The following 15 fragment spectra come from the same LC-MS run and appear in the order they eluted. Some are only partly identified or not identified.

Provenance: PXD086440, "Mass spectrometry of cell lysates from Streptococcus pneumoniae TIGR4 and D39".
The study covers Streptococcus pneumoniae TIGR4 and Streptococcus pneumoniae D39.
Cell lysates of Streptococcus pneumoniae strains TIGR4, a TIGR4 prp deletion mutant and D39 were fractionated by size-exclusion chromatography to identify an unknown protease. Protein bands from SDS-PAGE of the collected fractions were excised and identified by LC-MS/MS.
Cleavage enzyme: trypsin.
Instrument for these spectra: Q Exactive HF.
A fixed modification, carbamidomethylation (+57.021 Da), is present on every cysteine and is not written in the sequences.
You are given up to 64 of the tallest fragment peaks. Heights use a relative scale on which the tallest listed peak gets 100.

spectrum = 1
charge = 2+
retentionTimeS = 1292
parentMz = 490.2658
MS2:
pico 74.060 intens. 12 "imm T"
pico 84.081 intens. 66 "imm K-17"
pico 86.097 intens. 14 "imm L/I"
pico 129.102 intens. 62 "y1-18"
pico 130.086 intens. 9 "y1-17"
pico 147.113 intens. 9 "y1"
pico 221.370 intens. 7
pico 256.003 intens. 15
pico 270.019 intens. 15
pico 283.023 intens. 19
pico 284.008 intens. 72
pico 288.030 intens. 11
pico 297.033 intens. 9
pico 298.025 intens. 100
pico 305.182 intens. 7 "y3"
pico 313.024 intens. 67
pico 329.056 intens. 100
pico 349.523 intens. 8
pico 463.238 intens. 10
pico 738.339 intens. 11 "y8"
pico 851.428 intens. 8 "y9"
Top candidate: KLSGMTGTGK - 0.80 / KISGMTGTGK - 0.10
These differ only by I and L, which have the same mass.

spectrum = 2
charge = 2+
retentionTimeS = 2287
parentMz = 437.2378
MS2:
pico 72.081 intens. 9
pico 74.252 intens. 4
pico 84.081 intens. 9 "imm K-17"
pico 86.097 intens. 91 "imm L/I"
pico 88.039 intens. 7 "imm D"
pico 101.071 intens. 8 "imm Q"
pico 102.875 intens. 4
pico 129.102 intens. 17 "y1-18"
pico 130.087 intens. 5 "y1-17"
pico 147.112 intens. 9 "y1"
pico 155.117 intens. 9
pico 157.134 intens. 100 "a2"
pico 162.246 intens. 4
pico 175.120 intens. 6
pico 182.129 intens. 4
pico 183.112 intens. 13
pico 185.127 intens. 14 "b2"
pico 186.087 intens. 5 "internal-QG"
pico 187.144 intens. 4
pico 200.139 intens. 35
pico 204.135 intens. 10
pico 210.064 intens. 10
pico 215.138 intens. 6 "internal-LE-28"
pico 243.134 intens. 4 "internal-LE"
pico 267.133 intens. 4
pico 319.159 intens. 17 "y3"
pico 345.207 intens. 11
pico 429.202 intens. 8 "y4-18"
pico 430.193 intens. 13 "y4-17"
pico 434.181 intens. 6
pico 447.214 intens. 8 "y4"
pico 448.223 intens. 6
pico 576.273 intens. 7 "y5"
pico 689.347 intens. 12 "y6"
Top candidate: AILEQGDK - 0.90 / AIIEQGDK - 0.10
These differ only by I and L, which have the same mass.
Chemical formula: C37H64N10O14
Calculated mass: 872.4603 Da
Species: Streptococcus pneumoniae

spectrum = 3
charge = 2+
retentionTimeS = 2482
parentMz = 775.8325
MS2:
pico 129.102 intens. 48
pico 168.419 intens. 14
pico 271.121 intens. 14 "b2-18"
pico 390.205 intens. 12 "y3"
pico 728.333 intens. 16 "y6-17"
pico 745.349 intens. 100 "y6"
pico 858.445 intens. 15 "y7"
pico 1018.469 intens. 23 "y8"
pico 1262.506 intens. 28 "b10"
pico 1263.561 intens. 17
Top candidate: CKDECLPEETNR - 0.85 / other - 0.15
Chemical formula: C60H99N19O25S2
Calculated mass: 1549.6501 Da
Species: Streptococcus pneumoniae

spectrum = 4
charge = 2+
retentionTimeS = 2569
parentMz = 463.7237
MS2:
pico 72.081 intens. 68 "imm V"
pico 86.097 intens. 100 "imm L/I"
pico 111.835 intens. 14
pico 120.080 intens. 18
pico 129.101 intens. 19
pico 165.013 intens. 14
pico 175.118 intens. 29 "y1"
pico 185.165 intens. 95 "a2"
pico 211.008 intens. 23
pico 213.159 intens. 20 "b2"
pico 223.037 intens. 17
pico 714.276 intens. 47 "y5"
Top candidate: VLSYCER - 0.85 / other - 0.15
Chemical formula: C39H63N11O13S
Calculated mass: 925.4328 Da

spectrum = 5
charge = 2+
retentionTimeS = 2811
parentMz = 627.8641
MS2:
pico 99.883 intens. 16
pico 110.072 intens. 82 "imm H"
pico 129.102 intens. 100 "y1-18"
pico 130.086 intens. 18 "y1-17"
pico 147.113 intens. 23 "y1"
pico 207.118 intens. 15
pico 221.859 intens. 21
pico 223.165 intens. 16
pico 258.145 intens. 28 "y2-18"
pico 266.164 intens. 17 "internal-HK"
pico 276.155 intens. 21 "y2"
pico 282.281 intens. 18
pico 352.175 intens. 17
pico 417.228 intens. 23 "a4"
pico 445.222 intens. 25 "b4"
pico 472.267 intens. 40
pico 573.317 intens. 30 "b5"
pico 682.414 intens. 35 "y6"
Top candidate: (-17.03)-QPVHKPLPVEK - 0.99
Chemical formula: C59H95N15O15
Calculated mass: 1253.7132 Da
Species: Streptococcus pneumoniae

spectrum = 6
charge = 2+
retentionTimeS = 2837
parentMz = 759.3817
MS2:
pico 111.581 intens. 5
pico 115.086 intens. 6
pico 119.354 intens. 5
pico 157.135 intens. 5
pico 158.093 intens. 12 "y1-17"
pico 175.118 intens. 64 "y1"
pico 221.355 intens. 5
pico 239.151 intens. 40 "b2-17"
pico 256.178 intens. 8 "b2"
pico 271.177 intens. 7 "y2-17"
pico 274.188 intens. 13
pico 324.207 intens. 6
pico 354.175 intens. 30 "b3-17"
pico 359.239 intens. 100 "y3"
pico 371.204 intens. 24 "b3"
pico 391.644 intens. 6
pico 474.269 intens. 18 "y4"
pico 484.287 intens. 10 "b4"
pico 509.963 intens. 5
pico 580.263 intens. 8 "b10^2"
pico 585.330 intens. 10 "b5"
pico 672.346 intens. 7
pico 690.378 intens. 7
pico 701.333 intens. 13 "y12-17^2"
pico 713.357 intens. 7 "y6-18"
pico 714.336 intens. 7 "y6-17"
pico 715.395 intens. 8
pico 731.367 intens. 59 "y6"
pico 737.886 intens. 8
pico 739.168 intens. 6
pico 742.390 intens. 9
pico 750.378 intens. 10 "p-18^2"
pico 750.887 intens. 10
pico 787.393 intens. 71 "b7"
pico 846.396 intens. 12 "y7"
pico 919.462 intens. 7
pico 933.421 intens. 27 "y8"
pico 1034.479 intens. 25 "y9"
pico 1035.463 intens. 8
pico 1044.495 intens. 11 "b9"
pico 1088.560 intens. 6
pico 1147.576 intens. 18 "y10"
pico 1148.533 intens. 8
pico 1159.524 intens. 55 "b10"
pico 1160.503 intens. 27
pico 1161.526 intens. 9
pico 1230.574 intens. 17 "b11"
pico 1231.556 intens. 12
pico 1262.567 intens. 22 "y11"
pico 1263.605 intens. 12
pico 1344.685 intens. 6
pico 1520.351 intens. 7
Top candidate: VRDLTSDQEDAIR - 0.99
Chemical formula: C61H104N20O25
Calculated mass: 1516.7481 Da
Species: Streptococcus pneumoniae

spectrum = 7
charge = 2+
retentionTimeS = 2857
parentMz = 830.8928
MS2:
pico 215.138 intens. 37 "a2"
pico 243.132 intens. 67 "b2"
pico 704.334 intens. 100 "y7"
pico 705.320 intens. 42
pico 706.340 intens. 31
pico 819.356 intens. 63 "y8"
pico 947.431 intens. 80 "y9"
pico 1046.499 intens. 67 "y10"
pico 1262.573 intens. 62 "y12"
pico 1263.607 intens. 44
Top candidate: IEGVSEVQDGGANTER - 0.90
Chemical formula: C66H109N21O29
Calculated mass: 1659.7700 Da
Species: Streptococcus pneumoniae

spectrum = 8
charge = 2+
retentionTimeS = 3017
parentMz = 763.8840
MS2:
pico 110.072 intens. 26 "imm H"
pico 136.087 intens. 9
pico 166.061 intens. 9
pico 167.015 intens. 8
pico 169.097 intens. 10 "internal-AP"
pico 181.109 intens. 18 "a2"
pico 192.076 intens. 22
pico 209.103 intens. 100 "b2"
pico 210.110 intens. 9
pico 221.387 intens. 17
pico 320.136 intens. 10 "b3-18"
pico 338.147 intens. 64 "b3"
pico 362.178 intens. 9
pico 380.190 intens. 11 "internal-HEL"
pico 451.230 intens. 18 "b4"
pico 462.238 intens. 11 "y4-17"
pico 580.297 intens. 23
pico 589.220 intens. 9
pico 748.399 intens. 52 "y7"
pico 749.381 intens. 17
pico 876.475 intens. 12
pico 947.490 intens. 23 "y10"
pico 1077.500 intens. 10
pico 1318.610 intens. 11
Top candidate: AHELEAGAPATQGFK - 0.90
Chemical formula: C67H103N19O22
Calculated mass: 1525.7525 Da
Species: Streptococcus pneumoniae

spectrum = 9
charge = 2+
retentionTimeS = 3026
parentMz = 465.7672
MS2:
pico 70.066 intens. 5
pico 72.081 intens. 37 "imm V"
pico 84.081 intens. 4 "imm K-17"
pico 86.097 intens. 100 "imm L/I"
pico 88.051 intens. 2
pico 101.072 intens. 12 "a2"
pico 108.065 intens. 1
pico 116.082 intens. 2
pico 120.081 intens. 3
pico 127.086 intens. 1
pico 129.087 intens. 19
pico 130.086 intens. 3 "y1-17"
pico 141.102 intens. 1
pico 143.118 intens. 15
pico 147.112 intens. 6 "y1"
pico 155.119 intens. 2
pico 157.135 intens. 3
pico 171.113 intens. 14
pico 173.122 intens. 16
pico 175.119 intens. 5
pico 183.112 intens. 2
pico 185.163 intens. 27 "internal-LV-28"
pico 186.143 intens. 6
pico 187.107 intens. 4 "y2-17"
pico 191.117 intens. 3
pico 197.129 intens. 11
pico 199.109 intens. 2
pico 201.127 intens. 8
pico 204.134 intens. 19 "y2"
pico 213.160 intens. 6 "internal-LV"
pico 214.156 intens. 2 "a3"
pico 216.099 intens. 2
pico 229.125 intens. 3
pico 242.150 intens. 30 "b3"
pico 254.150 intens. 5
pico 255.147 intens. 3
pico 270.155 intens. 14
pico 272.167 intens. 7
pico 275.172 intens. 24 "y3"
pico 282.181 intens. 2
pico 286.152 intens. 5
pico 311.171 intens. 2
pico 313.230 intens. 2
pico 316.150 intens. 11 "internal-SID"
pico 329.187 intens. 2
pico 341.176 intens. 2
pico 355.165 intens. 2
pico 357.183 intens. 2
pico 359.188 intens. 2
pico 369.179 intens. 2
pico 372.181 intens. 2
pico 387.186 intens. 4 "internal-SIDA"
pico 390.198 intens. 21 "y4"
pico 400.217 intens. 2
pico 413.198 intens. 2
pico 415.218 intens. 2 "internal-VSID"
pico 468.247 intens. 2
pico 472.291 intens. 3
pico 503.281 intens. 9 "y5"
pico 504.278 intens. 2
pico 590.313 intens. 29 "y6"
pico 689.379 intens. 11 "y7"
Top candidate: GALVSIDAGK - 0.99
Chemical formula: C40H71N11O14
Calculated mass: 929.5182 Da
Species: Streptococcus pneumoniae

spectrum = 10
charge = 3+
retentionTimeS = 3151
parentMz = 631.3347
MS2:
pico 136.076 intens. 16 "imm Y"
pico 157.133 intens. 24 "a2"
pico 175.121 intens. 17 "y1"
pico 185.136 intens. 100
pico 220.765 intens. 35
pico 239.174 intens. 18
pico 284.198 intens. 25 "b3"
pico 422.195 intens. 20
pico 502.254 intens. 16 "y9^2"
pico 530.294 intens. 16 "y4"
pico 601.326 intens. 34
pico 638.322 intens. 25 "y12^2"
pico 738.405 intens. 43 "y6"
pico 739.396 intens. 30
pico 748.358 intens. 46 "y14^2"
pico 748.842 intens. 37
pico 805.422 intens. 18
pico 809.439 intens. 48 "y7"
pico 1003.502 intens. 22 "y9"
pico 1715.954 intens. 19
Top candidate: IAVIGYGSQGHAHAQNLR - 0.90
Chemical formula: C82H130N28O24
Calculated mass: 1890.9813 Da
Species: Streptococcus pneumoniae

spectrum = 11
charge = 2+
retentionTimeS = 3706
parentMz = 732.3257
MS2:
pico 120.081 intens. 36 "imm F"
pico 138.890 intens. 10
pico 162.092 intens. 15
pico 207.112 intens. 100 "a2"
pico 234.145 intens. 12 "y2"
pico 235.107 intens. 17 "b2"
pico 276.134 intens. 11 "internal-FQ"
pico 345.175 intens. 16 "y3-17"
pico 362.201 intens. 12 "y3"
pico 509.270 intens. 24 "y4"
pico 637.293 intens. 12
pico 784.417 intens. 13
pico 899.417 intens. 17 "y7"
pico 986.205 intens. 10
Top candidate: SFNTDDFQFQSK - 0.90
Chemical formula: C65H90N16O23
Calculated mass: 1462.6365 Da
Species: Streptococcus pneumoniae

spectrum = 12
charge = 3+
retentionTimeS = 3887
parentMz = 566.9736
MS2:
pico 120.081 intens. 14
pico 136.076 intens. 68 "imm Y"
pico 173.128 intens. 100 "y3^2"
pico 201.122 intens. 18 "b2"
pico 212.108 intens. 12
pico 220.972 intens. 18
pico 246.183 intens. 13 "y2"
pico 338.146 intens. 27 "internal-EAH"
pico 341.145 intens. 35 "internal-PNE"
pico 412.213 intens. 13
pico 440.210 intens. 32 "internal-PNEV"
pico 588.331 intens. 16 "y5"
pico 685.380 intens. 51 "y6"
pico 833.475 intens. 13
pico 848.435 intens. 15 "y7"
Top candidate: SLEAHLTVYPNEVVK - 0.90
Chemical formula: C77H123N19O24
Calculated mass: 1697.8988 Da
Species: Streptococcus pneumoniae

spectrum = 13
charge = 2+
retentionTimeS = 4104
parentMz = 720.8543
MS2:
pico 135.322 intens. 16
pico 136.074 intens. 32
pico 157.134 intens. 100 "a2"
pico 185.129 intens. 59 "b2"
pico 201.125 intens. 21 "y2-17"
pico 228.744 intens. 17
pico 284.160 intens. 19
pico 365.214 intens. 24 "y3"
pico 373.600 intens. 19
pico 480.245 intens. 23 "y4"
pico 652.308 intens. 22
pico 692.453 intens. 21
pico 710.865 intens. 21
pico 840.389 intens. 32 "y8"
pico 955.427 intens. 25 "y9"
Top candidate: AITSIDGMTADFAK - 0.90
Chemical formula: C62H101N15O22S
Calculated mass: 1439.6966 Da
Species: Streptococcus pneumoniae

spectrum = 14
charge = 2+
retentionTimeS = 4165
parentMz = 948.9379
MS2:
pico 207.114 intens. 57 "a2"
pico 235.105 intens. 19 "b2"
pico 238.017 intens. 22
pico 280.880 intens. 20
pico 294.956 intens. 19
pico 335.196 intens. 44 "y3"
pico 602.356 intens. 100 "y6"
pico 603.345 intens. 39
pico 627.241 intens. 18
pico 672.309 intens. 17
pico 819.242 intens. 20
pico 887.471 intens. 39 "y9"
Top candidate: SFMDSNGDGVGDLPGITSK - 0.60 / other - 0.40

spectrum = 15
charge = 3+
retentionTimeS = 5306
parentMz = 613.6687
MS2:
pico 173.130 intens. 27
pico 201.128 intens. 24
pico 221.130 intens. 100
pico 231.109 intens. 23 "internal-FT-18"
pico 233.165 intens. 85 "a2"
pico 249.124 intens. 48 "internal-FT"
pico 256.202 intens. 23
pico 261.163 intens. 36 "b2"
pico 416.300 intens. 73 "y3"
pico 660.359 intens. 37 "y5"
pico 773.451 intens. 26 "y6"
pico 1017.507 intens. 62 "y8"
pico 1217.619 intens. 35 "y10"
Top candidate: IFTFLSLDEIEDIRK - 0.90
Chemical formula: C85H135N19O26
Calculated mass: 1837.9826 Da
Species: Streptococcus pneumoniae